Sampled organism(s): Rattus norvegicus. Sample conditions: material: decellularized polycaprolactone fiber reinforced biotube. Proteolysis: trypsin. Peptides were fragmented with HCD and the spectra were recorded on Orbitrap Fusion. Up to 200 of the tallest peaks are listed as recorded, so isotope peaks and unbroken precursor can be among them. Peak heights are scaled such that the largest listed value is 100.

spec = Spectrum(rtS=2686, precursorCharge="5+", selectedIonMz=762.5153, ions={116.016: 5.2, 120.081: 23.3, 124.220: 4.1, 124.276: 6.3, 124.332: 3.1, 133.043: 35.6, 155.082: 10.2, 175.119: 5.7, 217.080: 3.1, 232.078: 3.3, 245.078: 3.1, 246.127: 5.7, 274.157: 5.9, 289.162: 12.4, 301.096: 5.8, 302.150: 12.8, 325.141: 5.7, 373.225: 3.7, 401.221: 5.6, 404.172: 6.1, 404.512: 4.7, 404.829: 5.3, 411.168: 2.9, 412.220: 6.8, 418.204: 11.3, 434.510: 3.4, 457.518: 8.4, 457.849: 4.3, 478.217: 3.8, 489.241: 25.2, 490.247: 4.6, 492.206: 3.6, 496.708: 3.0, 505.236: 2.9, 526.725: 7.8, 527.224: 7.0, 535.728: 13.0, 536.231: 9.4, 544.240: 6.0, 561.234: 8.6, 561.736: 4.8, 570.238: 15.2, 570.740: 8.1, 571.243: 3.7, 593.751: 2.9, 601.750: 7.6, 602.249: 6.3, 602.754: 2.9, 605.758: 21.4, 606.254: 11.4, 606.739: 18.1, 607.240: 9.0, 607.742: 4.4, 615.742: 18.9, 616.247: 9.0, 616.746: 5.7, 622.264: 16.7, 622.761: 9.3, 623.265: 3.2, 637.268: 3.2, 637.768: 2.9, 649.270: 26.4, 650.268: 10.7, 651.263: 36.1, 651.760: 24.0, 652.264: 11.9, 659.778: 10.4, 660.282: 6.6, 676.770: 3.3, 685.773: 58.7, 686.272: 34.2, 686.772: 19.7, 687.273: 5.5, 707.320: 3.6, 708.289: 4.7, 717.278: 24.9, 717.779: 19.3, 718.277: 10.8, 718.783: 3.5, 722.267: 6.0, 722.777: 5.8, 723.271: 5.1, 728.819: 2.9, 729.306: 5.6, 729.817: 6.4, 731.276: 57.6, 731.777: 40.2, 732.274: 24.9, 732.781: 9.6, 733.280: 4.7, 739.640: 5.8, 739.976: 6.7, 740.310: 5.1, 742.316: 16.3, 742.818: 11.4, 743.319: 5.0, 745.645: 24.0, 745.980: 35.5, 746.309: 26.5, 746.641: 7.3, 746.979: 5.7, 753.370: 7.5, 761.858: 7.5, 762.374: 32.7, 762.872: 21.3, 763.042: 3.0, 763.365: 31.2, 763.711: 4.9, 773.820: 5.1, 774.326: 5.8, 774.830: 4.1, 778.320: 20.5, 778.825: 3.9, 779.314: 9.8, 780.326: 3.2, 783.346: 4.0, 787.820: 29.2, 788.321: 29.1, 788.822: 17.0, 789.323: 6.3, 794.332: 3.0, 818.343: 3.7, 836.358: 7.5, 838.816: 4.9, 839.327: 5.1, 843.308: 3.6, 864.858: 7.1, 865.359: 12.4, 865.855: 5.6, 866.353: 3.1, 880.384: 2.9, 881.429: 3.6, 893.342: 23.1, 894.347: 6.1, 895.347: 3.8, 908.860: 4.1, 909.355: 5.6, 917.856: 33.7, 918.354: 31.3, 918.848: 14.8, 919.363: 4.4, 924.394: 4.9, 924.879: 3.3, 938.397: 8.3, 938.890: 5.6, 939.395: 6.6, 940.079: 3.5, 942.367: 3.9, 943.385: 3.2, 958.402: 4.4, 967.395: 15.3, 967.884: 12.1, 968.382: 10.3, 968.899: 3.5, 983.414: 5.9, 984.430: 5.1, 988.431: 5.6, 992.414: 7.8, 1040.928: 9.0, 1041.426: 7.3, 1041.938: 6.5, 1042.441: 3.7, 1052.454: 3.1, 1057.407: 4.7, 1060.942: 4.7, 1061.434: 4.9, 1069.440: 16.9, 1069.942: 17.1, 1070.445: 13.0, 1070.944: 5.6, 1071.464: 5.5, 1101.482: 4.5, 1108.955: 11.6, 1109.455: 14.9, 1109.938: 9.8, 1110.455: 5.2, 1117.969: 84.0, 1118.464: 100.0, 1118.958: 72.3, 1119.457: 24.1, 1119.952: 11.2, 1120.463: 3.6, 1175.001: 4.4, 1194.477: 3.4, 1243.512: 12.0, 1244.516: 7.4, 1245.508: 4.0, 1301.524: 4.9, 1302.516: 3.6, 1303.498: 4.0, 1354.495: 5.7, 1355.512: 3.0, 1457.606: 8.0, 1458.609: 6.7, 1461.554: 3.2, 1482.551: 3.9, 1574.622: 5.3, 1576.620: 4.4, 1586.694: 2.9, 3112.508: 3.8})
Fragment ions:
y1 +R	175.119
y2 +N	289.162
y3 +E	418.204
y4 +A	489.241
y5 +C[Carbamidomethyl]	649.270
y5^2	325.141
y6 +E	778.320
y7 +D	893.342
y8 +V	992.414
y8^2	496.708
y10 +SD	1194.477
y11 +C[Carbamidomethyl]	1354.495
y12 +Q	1482.551
y14^2 +GH	838.816
y16^2 +GT	917.856
y17^2 +V	967.395
y18^2 +F	1040.928
y19^2 +G	1069.440
y20^2 +P	1117.969
y20^3	745.645
y21^3 +L	783.346
b8	836.358
b9 +F	983.414
b9^2	492.206
b10^2 +S	535.728
b11^2 +C[Carbamidomethyl]	615.742
b12 +A	1301.524
b12^2	651.263
b12^3	434.510
b13 +C[Carbamidomethyl]	1461.554
b13^2	731.276
b14 +L	1574.622
b14^2	787.820
b16^2 +PG	864.858
b17^2 +F	938.397
y16-H2O^2	908.860
y16-NH3^2	909.355
y17-H2O^2	958.402
y19-NH3^2	1060.942
y20-H2O^2	1108.955
b8-H2O	818.343
b10-H2O	1052.454
b10-H2O^2	526.725
b11-H2O^2	606.739
b13-H2O^2	722.267
a1	133.043
a2	246.127
int. PG	155.082
int. DE-CO	217.080
int. C[Carbamidomethyl]A	232.078
int. DE	245.078
int. PGF	302.150
int. PGFV	401.221
imm F	120.081
y4 isotope	490.247
b10-H2O^2 isotope	527.224
b10^2 isotope	536.231
b11-H2O^2 isotope	607.240
b11-H2O^2 2nd isotope	607.742
b11^2 isotope	616.247
b11^2 2nd isotope	616.746
y5 isotope	650.268
b12^2 isotope	651.760
b12^2 2nd isotope	652.264
b13^2 isotope	731.777
b13^2 2nd isotope	732.274
b13^2 3rd isotope	732.781
y20^3 isotope	745.980
y20^3 2nd isotope	746.309
y20^3 3rd isotope	746.641
b14^2 isotope	788.321
b14^2 2nd isotope	788.822
b14^2 3rd isotope	789.323
b16^2 isotope	865.359
b16^2 2nd isotope	865.855
b16^2 3rd isotope	866.353
y7 isotope	894.347
y7 2nd isotope	895.347
y16^2 isotope	918.354
y16^2 2nd isotope	918.848
b17^2 isotope	938.890
b17^2 2nd isotope	939.395
y18^2 isotope	1041.426
y19^2 isotope	1069.942
y19^2 2nd isotope	1070.445
y19^2 3rd isotope	1070.944
y20-H2O^2 isotope	1109.455
y20^2 isotope	1118.464
y20^2 2nd isotope	1118.958
y20^2 3rd isotope	1119.457
b12 isotope	1302.516
Plausible peptides: {"C[Carbamidomethyl]IHHGGSSFSC[Carbamidomethyl]AC[Carbamidomethyl]LPGFVGTGHQC[Carbamidomethyl]SDVDEC[Carbamidomethyl]AENR": 0.99}
Formula: C153H230N50O55S5
Error: +1.6 ppm
Share of listed intensity explained: 62%
Cleavages seen: 23 of 33
Protein match: Nidogen-2 (Nid2, B5DFC9)
Position in protein: 883-916
Measured neutral mass: 3807.540 Da
Order not fixed by the main ion series: C1-S8, G19-T20, G21-H22, S25-D26